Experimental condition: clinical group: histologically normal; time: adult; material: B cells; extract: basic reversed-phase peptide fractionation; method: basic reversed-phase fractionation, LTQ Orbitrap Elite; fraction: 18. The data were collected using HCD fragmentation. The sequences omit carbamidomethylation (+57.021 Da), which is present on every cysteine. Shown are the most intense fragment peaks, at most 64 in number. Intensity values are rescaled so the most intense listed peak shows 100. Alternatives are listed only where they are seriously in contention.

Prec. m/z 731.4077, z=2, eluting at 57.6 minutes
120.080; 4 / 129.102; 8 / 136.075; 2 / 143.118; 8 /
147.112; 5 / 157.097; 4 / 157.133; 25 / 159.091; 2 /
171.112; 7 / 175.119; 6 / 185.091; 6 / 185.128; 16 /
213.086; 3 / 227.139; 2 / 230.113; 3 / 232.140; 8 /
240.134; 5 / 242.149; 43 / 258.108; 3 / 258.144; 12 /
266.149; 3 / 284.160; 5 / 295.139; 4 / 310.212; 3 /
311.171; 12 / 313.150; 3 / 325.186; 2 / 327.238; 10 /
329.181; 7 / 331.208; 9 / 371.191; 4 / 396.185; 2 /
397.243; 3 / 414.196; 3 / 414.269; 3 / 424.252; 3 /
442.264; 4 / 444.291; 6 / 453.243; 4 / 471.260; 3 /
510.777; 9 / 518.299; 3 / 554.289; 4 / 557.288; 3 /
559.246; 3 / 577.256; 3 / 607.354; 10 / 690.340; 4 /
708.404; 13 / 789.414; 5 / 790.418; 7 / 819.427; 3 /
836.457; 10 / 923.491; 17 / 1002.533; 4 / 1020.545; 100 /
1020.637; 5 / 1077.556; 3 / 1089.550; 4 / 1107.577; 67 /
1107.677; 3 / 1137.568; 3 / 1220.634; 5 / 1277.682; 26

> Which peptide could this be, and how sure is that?
ALGLSPSQTYIVGR
Reliability: 99%

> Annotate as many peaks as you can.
[(129.102, "internal-VG-CO"), (136.075, "imm(Y)"), (143.118, "internal-LG-CO"), (157.097, "internal-VG"), (157.133, "a2"), (171.112, "internal-LG"), (175.119, "y1"), (185.091, "internal-SP"), (185.128, "b2"), (230.113, "internal-QT"), (232.140, "y2"), (240.134, "internal-GLS-H2O"), (242.149, "b3"), (258.144, "internal-GLS"), (295.139, "internal-PSQ-H2O"), (313.150, "internal-PSQ"), (331.208, "y3"), (414.196, "internal-PSQT"), (414.269, "a5"), (424.252, "b5-H2O"), (442.264, "b5"), (444.291, "y4"), (453.243, "y8-H2O^2+"), (510.777, "y9^2+"), (554.289, "y10^2+"), (607.354, "y5"), (690.340, "internal-PSQTYI"), (708.404, "y6"), (819.427, "y7-NH3"), (836.457, "y7"), (923.491, "y8"), (1002.533, "y9-H2O"), (1020.545, "y9"), (1107.577, "y10"), (1277.682, "y12")]

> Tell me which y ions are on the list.
y1, y2, y3, y4, y5, y6, y7, y8, y9, y10 and y12.